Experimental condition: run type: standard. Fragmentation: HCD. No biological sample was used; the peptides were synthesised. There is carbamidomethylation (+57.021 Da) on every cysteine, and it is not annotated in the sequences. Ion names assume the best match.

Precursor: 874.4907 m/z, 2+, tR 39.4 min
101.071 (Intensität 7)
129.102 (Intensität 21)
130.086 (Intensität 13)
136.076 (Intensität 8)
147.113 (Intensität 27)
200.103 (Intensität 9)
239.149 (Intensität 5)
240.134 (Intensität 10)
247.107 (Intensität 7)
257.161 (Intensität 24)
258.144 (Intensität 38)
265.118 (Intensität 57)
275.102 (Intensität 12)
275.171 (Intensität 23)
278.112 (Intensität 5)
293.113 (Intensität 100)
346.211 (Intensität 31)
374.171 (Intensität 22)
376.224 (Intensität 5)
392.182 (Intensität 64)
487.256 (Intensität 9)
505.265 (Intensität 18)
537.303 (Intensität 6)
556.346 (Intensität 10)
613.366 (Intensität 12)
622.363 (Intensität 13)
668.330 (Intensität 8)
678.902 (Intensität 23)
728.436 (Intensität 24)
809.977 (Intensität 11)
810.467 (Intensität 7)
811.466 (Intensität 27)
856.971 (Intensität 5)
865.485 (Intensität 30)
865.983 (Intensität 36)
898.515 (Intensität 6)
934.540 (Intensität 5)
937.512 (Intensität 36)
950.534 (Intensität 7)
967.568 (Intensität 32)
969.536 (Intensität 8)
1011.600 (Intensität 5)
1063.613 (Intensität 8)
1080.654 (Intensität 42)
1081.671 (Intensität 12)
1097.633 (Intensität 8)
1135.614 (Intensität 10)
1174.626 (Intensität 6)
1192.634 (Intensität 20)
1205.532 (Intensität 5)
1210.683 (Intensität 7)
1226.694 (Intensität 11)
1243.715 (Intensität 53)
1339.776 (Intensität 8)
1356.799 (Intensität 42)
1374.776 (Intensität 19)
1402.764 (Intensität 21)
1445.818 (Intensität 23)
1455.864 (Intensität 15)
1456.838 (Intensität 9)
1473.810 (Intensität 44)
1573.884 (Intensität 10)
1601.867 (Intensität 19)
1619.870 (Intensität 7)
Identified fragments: 147.113 [y1 +K], 275.171 [y2 +Q], 346.211 [y3 +A], 556.346 [y5 +PL], 613.366 [y6 +G], 811.466 [y8 +PT], 967.568 [y9 +R], 1080.654 [y10 +L], 1243.715 [y11 +Y], 622.363 [y11 2+], 1356.799 [y12 +L], 678.902 [y12 2+], 1455.864 [y13 +V], 728.436 [y13 2+], 809.977 [y14 2+ +Y], 293.113 [b2 +EY], 392.182 [b3 +V], 505.265 [b4 +L], 668.330 [b5 +Y], 937.512 [b7 +LR], 1135.614 [b9 +PT], 1192.634 [b10 +G], 1402.764 [b12 +PL], 1473.810 [b13 +A], 1601.867 [b14 +Q], 129.102 [y1-H2O], 130.086 [y1-NH3], 257.161 [y2-H2O], 258.144 [y2-NH3], 950.534 [y9-NH3], 1226.694 [y11-NH3], 1339.776 [y12-NH3], 275.102 [b2-H2O], 374.171 [b3-H2O], 487.256 [b4-H2O], 1174.626 [b10-H2O], 265.118 [a2], 1374.776 [a12], 1445.818 [a13], 865.485 [parent-H2O 2+], 865.983 [parent-NH3 2+], 200.103 [AQ internal], 376.224 [YVL internal], 537.303 [PTGPLA internal], 101.071 [imm. Q], 136.076 [imm. Y]
First choice: EYVLYLRPTGPLAQK 99%
Mods: none
Precursor mass error: -0.0 ppm
Measured neutral mass: 1746.967 Da
Order taken from the database: P8-T9, P11-L12